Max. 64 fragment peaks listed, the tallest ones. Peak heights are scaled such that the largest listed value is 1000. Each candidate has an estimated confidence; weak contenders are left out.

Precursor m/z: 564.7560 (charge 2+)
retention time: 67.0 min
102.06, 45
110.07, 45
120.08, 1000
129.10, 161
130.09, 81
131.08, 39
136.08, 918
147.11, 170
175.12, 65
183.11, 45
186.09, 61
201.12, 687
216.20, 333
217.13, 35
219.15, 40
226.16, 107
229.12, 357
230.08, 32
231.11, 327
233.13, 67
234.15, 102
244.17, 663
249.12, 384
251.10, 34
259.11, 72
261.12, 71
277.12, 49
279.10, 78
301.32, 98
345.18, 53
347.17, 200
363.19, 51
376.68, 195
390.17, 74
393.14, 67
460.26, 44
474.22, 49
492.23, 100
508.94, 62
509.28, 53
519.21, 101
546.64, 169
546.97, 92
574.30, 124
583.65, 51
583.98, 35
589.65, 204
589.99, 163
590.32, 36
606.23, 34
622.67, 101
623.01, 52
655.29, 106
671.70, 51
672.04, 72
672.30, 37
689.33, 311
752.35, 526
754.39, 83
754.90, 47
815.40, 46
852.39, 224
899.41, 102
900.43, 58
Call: EFYDNLCPK
How sure: 99%
Alternatives: -
Theoretical neutral mass: 1127.4957 Da
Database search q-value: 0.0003
Organism: Mus musculus
Precursor neutral mass: 1127.497 Da
Order not shown by the fragments: E1-F2
Peaks accounted for: {"102.06": "a1", "120.08": "imm F", "129.10": "y1-H2O", "130.09": "y1-NH3", "136.08": "imm Y", "147.11": "y1", "226.16": "y2-H2O", "230.08": "DN internal", "244.17": "y2", "249.12": "a2", "251.10": "YD-CO internal", "259.11": "b2-H2O", "277.12": "b2", "279.10": "YD internal", "347.17": "y3", "393.14": "YDN internal", "460.26": "y4", "574.30": "y5", "672.30": "y6-NH3", "689.33": "y6", "852.39": "y7"}
Probably co-isolated: DLFPYEESK, 2+, precursor 564.27. Ions: b2 229.12, y2 234.15, y3 363.19, y4 492.23, y5 655.29, y6 752.35, y7 899.41

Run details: Source organism: Mus musculus. Sample details: strain: C57BL/10J; extract: SDS lysate, MED FASP LysC and trypsin digest. Cleavage enzyme: trypsin. Recorded with HCD fragmentation (instrument: Q Exactive HF).